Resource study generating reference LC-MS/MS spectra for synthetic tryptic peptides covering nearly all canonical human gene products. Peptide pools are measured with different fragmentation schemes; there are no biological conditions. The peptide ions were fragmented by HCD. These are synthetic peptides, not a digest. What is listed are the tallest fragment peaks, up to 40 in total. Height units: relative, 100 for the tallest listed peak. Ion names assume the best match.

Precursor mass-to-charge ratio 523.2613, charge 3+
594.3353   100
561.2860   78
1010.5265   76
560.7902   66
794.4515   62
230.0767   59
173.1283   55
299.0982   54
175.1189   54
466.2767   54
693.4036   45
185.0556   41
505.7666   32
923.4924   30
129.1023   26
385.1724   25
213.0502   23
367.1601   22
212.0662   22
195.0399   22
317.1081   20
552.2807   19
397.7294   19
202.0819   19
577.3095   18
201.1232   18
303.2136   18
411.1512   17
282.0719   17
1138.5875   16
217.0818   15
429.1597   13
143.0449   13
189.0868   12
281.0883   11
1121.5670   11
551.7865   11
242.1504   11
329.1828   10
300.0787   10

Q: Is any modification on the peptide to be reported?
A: The answer is no.

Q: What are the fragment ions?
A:
| m/z | ion |
|---|---|
| 594.3353 | y4 |
| 561.2860 | y9-NH3++ |
| 1010.5265 | y8 |
| 560.7902 | y9-H2O++ |
| 794.4515 | y6 |
| 230.0767 | b2 |
| 173.1283 | internal-SL-CO |
| 299.0982 | b3-H2O |
| 175.1189 | y1 |
| 466.2767 | y3 |
| 693.4036 | y5 |
| 505.7666 | y8++ |
| 923.4924 | y7 |
| 213.0502 | b2-NH3 |
| 212.0662 | b2-H2O |
| 317.1081 | b3 |
| 397.7294 | y6++ |
| 202.0819 | a2 |
| 577.3095 | y4-NH3 |
| 201.1232 | internal-SL |
| 303.2136 | y2 |
| 1138.5875 | y9 |
| 217.0818 | internal-SE |
| 189.0868 | internal-SE-CO |
| 1121.5670 | y9-NH3 |
| 242.1504 | internal-LQ |
| 329.1828 | internal-SLQ |
| 300.0787 | b3-NH3 |

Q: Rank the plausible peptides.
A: DNSLQSETVQYKR - near certain

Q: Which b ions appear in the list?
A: b2 and b3.

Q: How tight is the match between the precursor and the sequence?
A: The theoretical m/z is 523.2619, which gives an error of -1.1 ppm.

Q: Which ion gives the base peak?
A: That's y4 at m/z 594.3353, in other words the last 4 residues (QYKR), charge 1+.